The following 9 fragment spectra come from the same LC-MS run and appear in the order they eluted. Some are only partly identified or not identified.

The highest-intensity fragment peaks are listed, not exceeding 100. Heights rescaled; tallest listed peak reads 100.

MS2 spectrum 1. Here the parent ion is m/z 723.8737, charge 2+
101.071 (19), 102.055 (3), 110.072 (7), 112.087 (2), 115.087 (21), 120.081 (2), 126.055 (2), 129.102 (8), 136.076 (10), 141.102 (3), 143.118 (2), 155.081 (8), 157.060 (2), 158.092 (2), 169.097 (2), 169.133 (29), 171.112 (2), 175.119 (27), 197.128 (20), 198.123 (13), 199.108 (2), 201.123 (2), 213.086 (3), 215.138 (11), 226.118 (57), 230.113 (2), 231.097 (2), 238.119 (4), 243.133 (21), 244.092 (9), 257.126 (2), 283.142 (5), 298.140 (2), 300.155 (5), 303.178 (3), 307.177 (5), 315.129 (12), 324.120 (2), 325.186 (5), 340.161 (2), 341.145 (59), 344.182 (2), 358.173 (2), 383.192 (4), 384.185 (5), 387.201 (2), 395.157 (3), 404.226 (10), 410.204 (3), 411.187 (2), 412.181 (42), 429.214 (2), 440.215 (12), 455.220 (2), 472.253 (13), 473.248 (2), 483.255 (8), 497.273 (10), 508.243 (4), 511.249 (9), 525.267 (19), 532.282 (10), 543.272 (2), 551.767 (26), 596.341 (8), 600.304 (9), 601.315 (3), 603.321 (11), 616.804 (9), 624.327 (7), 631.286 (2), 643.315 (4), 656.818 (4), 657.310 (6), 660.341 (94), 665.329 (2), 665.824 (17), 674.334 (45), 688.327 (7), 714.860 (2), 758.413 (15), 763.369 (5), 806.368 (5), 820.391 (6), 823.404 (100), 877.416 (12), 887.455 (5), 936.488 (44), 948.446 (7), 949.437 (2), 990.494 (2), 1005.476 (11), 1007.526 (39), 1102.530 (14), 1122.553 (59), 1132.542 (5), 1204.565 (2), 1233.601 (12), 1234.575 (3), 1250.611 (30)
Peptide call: no peptide assigned
Precursor neutral mass: 1445.733 Da

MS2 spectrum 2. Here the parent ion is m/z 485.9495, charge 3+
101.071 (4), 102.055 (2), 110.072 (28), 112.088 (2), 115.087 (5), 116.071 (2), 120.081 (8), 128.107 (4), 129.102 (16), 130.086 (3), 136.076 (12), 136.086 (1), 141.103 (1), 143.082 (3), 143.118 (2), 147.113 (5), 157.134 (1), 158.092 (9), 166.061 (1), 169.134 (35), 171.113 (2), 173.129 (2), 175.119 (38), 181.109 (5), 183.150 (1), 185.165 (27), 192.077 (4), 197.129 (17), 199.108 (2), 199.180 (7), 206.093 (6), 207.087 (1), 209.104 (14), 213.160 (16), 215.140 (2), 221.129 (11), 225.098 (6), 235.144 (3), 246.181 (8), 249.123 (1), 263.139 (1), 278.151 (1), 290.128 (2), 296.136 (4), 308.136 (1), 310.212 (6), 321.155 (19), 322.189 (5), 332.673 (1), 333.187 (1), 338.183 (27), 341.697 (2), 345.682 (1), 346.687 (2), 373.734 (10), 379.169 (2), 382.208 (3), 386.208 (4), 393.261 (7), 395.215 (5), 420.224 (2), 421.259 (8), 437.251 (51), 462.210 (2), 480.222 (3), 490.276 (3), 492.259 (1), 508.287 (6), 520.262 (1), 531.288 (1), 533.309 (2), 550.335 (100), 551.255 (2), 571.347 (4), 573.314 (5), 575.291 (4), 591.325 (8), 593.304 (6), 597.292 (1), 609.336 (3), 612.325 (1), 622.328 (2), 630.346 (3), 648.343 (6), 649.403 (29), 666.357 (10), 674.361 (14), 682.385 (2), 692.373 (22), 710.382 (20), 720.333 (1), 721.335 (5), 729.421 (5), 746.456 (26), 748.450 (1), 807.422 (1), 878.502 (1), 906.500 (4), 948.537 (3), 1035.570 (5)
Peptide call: no peptide assigned
Precursor neutral mass: 1454.827 Da

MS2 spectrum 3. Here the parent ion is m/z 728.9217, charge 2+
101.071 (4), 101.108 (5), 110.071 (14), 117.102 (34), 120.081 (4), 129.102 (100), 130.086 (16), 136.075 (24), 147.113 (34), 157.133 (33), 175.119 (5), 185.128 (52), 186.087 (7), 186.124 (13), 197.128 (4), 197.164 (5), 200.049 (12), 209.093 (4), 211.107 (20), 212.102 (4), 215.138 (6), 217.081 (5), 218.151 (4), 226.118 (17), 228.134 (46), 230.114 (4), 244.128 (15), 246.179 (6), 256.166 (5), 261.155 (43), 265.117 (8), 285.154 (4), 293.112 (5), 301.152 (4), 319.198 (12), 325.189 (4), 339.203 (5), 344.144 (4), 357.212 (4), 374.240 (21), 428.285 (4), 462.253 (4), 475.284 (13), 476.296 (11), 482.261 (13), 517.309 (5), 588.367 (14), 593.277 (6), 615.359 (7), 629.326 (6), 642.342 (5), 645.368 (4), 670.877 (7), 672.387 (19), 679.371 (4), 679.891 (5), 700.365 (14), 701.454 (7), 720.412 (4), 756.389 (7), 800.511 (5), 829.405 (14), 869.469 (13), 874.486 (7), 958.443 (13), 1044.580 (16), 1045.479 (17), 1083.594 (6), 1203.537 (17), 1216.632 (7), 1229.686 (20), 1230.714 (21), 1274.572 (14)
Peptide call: VQGKDEVILTLNK
Conf.: 0.99
Chemical formula: C64H113N17O21
Theoretical neutral mass: 1455.8297 Da
Precursor neutral mass: 1455.829 Da
What each peak is: 147.113 -> y1, 261.155 -> y2, 374.240 -> y3, 475.284 -> y4, 588.367 -> y5, 701.454 -> y6, 800.511 -> y7, 1044.580 -> y9, 1229.686 -> y11, 615.359 -> y11^2+, 228.134 -> b2, 285.154 -> b3, 756.389 -> b7, 869.469 -> b8, 1083.594 -> b10, 129.102 -> y1-H2O, 130.086 -> y1-NH3, 244.128 -> y2-NH3, 357.212 -> y3-NH3, 670.877 -> y12-NH3^2+, 211.107 -> b2-NH3, 720.412 -> precursor-NH3^2+, 344.144 -> int(DEV), 101.071 -> imm Q, 101.108 -> imm K

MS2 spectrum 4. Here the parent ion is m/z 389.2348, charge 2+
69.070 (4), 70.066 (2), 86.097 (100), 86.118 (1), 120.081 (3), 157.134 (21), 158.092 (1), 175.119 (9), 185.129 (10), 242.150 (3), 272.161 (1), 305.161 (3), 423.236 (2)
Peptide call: IAGLTFR
Conf.: 0.45
Precursor neutral mass: 776.455 Da
What each peak is: 175.119 -> y1, 423.236 -> y3, 185.129 -> b2, 242.150 -> b3, 158.092 -> y1-NH3, 305.161 -> y2-NH3, 157.134 -> a2, 272.161 -> int(GLT), 86.097 -> imm L/I, 120.081 -> imm F

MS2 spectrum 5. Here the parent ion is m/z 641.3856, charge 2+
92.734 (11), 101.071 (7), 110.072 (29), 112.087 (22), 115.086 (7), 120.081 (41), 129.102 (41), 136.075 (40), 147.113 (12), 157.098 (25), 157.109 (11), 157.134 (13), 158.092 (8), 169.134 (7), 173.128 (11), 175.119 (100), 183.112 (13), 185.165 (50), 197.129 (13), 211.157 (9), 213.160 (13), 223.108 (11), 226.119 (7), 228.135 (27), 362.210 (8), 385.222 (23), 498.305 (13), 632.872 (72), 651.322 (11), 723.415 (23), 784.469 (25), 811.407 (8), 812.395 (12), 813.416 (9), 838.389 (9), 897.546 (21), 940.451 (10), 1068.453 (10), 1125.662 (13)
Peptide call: VERLPEVGVKR
Conf.: 0.65
Precursor neutral mass: 1280.757 Da
What each peak is: 175.119 -> y1, 784.469 -> y7, 897.546 -> y8, 385.222 -> b3, 498.305 -> b4, 157.109 -> y1-H2O, 158.092 -> y1-NH3, 632.872 -> precursor-NH3^2+, 112.087 -> imm R-NH3

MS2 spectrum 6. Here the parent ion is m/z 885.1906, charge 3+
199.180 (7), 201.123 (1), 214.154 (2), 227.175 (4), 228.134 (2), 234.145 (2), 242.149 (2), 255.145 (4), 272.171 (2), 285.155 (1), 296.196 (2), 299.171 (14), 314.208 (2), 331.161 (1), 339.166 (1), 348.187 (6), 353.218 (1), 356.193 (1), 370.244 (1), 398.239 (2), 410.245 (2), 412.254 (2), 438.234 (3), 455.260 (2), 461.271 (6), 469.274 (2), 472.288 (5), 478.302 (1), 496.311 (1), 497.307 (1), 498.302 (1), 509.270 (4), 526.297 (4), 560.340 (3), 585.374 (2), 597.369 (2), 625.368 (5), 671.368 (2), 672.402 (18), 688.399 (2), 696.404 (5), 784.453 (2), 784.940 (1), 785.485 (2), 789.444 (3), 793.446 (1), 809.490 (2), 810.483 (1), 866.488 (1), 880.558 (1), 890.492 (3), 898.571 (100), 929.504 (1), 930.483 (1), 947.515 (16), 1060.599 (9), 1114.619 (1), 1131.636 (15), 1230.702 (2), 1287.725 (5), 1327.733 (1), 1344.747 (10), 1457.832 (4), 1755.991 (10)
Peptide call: no peptide assigned
Precursor neutral mass: 2652.550 Da

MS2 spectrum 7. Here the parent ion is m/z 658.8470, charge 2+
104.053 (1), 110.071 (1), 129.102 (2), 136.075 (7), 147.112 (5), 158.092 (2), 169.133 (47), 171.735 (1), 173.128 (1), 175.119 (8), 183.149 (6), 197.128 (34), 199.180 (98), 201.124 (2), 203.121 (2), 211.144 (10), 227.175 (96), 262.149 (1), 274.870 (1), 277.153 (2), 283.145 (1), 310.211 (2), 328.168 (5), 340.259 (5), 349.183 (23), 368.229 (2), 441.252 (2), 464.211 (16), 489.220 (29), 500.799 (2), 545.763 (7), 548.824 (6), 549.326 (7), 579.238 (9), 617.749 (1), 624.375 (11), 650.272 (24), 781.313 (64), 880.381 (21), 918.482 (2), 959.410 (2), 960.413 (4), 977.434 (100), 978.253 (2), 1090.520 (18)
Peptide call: LILPVMADDSSR
Conf.: 0.99
Chemical formula: C56H97N15O19S
Theoretical neutral mass: 1315.6806 Da
Species: Salmonella enterica
Precursor neutral mass: 1315.679 Da
What each peak is: 175.119 -> y1, 262.149 -> y2, 349.183 -> y3, 464.211 -> y4, 579.238 -> y5, 650.272 -> y6, 781.313 -> y7, 880.381 -> y8, 977.434 -> y9, 489.220 -> y9^2+, 1090.520 -> y10, 545.763 -> y10^2+, 227.175 -> b2, 340.259 -> b3, 158.092 -> y1-NH3, 960.413 -> y9-NH3, 199.180 -> a2, 169.133 -> int(PV-CO), 183.149 -> int(LP-CO), 197.128 -> int(PV), 211.144 -> int(LP), 310.211 -> int(LPV), 328.168 -> int(PVM), 441.252 -> int(LPVM), 104.053 -> imm M

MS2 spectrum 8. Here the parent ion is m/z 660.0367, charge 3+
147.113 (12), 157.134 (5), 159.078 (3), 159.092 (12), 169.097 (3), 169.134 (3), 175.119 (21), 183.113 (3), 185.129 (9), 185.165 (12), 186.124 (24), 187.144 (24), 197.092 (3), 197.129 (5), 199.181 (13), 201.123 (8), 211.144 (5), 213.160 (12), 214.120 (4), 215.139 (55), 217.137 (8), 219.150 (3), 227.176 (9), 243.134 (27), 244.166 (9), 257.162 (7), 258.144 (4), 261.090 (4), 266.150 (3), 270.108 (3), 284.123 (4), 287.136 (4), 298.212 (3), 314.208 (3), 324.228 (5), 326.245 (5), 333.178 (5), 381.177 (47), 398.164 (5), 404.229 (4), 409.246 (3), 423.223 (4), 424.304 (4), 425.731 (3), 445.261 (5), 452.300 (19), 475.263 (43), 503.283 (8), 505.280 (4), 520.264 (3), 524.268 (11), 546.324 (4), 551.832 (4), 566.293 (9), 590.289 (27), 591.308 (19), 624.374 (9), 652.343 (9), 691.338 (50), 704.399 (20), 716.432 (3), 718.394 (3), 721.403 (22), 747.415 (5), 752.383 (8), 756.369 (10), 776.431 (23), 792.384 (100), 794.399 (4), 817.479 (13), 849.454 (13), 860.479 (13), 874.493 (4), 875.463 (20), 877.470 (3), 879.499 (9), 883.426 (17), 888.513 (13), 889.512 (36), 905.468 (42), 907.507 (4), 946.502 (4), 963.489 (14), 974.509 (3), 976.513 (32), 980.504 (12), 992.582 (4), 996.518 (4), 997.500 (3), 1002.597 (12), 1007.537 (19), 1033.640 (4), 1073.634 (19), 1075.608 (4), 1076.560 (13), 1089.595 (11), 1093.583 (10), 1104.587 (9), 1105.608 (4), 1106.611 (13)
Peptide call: no peptide assigned
Precursor neutral mass: 1977.088 Da

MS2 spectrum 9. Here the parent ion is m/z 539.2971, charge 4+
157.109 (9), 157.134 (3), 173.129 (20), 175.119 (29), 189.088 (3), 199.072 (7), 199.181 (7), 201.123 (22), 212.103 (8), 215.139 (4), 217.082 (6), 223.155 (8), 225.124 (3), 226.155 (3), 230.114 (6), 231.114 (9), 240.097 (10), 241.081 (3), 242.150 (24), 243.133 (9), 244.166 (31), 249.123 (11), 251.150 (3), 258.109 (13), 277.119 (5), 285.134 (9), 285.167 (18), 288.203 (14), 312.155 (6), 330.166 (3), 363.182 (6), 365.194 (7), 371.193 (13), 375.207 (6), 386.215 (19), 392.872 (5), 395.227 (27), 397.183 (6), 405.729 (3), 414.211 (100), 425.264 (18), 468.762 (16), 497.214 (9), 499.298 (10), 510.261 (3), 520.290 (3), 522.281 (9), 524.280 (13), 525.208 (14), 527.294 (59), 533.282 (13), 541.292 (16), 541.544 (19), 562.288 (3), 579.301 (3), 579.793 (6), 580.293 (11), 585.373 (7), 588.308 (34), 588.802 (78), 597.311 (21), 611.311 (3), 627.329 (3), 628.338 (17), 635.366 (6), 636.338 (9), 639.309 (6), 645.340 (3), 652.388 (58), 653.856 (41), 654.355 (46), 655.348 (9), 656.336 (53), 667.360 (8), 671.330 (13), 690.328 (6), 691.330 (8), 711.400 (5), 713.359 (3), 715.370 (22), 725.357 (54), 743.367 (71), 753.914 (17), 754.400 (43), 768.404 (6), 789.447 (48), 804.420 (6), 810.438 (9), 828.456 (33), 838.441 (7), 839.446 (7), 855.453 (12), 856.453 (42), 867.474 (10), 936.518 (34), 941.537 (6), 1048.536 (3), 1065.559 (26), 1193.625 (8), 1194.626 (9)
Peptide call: no reliable match
Precursor neutral mass: 2153.159 Da

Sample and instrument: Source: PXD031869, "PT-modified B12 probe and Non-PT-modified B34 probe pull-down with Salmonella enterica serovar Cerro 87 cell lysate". The biological source of the sample is Salmonella enterica subsp. enterica serovar Cerro. Pull-down of proteins from Salmonella enterica serovar Cerro 87 lysate using biotinylated DNA probes with or without phosphorothioate (PT) modification. The design compares proteins bound to the PT-modified probe (B12) with those bound to the non-PT probe (B34), which has the same sequence. Streptavidin bead pull-down with biotinylated DNA probes, SDS-PAGE, in-gel trypsin digestion, Strata X desalting, nano-LC C18 (44 min gradient), Q Exactive HCD MS/MS, Mascot search. Conditions of this sample: strain: Cerro 87; material: cell lysate pull-down; medium: LB; treatment: PT-modified DNA probe B12 pull-down. For digestion, trypsin was used. Spectrometer: Q Exactive.